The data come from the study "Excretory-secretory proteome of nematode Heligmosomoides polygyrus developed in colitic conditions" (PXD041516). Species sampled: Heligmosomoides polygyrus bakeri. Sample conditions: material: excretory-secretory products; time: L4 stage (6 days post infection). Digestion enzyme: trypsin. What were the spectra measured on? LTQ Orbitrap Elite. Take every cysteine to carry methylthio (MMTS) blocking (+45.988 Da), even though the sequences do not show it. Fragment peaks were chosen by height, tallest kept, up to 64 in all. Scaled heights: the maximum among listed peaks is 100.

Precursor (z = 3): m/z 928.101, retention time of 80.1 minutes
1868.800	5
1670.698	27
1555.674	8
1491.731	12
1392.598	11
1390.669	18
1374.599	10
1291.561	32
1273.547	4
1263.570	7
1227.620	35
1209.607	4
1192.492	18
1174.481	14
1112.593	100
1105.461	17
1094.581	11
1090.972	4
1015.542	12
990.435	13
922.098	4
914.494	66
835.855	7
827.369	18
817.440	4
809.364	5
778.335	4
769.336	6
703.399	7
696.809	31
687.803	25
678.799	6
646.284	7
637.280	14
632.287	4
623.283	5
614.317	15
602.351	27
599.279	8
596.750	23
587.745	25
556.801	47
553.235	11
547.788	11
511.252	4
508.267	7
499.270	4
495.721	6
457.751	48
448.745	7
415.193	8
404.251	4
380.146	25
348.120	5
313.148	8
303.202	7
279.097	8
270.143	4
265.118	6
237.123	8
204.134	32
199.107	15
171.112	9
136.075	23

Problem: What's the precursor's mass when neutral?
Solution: 2781.281 Da; that is (m/z − 1.00728) times 3.

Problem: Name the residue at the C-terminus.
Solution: That is lysine (K).

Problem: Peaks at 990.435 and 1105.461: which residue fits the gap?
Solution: The gap comes to 115.026. The residue that fits is aspartate (D), residue mass 115.027.

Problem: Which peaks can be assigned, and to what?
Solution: y2 204.13 | y3 303.20 | y4 404.25 | y6 602.35 | y7 703.40 | y8 817.44 | y9 914.49 | y9^2+ 457.75 | y10 1015.54 | y11 1112.59 | y11^2+ 556.80 | y12 1227.62 | y12^2+ 614.32 | y14 1491.73 | b3 415.19 | b5 599.28 | b7 827.37 | b8 990.44 | b8^2+ 495.72 | b9 1105.46 | b9^2+ 553.24 | b10 1192.49 | b10^2+ 596.75 | b11 1291.56 | b11^2+ 646.28 | b12 1392.60 | b12^2+ 696.81 | b13 1555.67 | b13^2+ 778.34 | b14 1670.70 | b14^2+ 835.86 | b16 1868.80 | b19^2+ 1090.97 | y9-H2O^2+ 448.75 | y10-H2O^2+ 499.27 | y11-H2O 1094.58 | y12-H2O 1209.61 | b7-H2O 809.36 | b10-H2O 1174.48 | b10-H2O^2+ 587.75 | b11-H2O 1273.55 | b11-H2O^2+ 637.28 | b12-H2O 1374.60 | b12-H2O^2+ 687.80 | b13-H2O^2+ 769.34 | a11 1263.57 | p-H2O^3+ 922.10 | internal-PT-CO 171.11 | internal-PT 199.11 | internal-TY-CO 237.12 | internal-TY 265.12 | internal-YD 279.10 | internal-TPN 313.15 | internal-TYD 380.15 | internal-PTPNT 511.25 | imm. Y 136.08

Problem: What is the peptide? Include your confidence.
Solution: EERPSPMYDSVTYDPTPNTPTTVGK
Certainty: near certain

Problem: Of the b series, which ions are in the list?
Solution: b3, b5, b7, b8, b9, b10, b11, b12, b13, b14, b16 and b19.